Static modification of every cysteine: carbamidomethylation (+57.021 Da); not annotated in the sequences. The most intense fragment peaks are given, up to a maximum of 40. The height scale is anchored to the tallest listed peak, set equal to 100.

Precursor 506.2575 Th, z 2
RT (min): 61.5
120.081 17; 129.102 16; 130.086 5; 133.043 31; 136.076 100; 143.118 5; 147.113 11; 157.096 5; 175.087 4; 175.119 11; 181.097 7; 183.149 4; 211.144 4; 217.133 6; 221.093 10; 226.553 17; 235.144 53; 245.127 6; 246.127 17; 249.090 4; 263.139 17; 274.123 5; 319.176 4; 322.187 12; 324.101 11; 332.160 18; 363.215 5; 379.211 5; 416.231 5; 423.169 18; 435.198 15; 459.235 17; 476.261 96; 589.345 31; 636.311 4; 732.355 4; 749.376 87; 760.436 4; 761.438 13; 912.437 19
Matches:
1) VYCIPFGR (firm, 99%)
Calculated mass: 1010.5008 Da
Precursor error: -0.3 ppm
Matched intensity: 76%
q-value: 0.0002
Fragment matches: 120.08: imm. F, 133.04: imm. C(cam), 136.08: imm. Y, 175.12: y1+, 183.15: internal-IP-CO, 211.14: internal-IP, 235.14: a2+, 245.13: b2-H2O+, 246.13: internal-CI-CO, 263.14: b2+, 274.12: internal-CI, 324.10: internal-YC, 379.21: y3+, 423.17: b3+, 459.24: y4-NH3+, 476.26: y4+, 589.35: y5+, 732.36: y6-NH3+, 749.38: y6+, 912.44: y7+

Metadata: In terms of species, the sample is from Fervidobacterium pennivorans DSM 9078. Conditions of this sample: strain: DSM 9078; genome: CP003260. Enzyme: trypsin. Source instrument: Orbitrap Exploris 480.